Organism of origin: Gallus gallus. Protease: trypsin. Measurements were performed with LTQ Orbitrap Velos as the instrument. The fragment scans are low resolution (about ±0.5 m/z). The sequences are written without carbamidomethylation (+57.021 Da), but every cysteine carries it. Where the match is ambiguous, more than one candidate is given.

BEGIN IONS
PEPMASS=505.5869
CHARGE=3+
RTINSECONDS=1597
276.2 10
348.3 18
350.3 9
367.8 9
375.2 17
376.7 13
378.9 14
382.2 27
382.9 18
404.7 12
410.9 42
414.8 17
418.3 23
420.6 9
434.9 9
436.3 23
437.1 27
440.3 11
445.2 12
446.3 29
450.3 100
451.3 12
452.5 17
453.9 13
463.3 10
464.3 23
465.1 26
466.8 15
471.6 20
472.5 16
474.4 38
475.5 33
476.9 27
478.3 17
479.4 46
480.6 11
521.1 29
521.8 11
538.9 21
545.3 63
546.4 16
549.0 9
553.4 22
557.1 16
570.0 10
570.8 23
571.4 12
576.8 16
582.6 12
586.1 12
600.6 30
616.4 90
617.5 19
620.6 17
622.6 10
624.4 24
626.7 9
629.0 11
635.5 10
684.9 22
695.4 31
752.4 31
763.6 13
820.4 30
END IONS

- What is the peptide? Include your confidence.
  AAHLCAAGM(ox)AAVVEK
Match confidence: 99%

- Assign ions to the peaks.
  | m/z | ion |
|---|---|
| 276.2 | y2 |
| 348.3 | b7^2+ |
| 375.2 | y3 |
| 382.2 | y7^2+ |
| 410.9 | y8^2+ |
| 446.3 | y9^2+ |
| 450.3 | b9^2+ |
| 474.4 | y4 |
| 545.3 | y5 |
| 546.4 | y5 M+1 |
| 616.4 | y6 |
| 617.5 | y6 M+1 |
| 620.6 | b13^2+ |
| 624.4 | b6 |
| 684.9 | b14^2+ |
| 695.4 | b7 |
| 752.4 | b8 |
| 820.4 | y8 |

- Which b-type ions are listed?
  b6, b7, b8, b9, b13 and b14.